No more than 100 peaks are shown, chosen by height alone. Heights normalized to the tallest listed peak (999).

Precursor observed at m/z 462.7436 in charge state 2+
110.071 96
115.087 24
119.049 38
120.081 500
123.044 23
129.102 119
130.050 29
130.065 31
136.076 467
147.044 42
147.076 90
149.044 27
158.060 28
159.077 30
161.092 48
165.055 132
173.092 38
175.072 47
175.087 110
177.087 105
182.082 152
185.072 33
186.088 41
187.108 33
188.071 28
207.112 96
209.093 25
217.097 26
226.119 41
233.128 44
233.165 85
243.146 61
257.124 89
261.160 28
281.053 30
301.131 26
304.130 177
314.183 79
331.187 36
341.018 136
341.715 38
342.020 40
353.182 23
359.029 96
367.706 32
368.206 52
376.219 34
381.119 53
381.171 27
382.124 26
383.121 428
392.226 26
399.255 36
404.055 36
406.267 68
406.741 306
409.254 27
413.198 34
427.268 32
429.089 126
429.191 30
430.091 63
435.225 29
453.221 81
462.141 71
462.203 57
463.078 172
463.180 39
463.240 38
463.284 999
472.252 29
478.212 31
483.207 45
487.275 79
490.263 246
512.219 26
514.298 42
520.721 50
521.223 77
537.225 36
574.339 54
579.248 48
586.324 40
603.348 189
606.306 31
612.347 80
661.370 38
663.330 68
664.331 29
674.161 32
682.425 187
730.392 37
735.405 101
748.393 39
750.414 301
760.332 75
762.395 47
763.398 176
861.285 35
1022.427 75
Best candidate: SSFLNKASA
P(correct): 99%
Other candidates: none
Mods: none
Elemental formula: C40H65N11O14
Precursor error: +1.5 ppm
Backbone bonds with an ion: 5 of 8
Protein match: Lysophospholipase-like protein 1 (LYPLAL1, Q5VWZ2)
Position in protein: 148-156
Taxon: Homo sapiens
Neutral mass: 923.473 Da
Order not fixed by the main ion series: K6-A7, S8-A9
Explained peaks:
120.081 → imm F
750.414 → y7+
490.263 → y5+
603.348 → y6+
304.130 → b3-H2O+
177.087 → y2+
147.076 → a2+
314.183 → internal-NKA
175.072 → b2+
586.324 → y6-NH3+
748.393 → b7+
730.392 → b7-H2O+
376.219 → y4+
427.268 → internal-LNKA
159.077 → y2-H2O+
472.252 → y5-H2O+
435.225 → b4+

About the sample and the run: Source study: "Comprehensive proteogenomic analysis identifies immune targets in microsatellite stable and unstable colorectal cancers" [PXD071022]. The specimen is from Homo sapiens. Sample details: material: primary tumor tissue (colon); clinical group: colorectal adenocarcinoma; extract: HLA class I peptides (W6/32 immunoprecipitation). The peptides went into the measurement without being digested by a protease. MS/MS acquired on Orbitrap Ascend.